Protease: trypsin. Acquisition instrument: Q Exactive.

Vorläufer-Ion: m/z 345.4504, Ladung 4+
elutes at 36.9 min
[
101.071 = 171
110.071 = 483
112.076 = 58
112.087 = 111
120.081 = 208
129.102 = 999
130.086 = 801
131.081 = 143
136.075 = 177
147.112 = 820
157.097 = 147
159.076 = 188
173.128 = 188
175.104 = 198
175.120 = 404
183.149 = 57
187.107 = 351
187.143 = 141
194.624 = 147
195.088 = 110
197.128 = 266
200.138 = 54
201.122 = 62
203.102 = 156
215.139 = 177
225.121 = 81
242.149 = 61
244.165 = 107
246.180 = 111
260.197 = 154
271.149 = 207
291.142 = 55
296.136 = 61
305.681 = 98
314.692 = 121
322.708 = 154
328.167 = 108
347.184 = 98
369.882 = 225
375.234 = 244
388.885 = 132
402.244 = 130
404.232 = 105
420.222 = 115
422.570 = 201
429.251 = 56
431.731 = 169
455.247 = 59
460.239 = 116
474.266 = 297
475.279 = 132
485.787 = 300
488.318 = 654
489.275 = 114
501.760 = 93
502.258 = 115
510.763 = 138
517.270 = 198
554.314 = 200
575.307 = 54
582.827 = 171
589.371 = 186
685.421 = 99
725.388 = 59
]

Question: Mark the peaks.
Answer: 129.102 = y1-H2O | 147.112 = y1 | 130.086 = y1-NH3 | 110.071 = H immonium | 485.787 = y8++ | 197.128 = b2-H2O | 369.882 = y9+++ | 422.570 = y11+++ | 554.314 = y9++ | 215.139 = b2 | 101.071 = Q immonium | 582.827 = y10++ | 187.143 = a2 | 475.279 = y4 | 388.885 = y10+++ | 112.087 = R-NH3 immonium | 246.180 = y2 | 244.165 = a3 | 685.421 = y6 | 296.136 = int(TGH)

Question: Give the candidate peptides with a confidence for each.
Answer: LTGHERPLTQVK
Chance of being right: 0.99

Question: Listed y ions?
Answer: y1, y2, y4, y6, y8, y9, y10 and y11.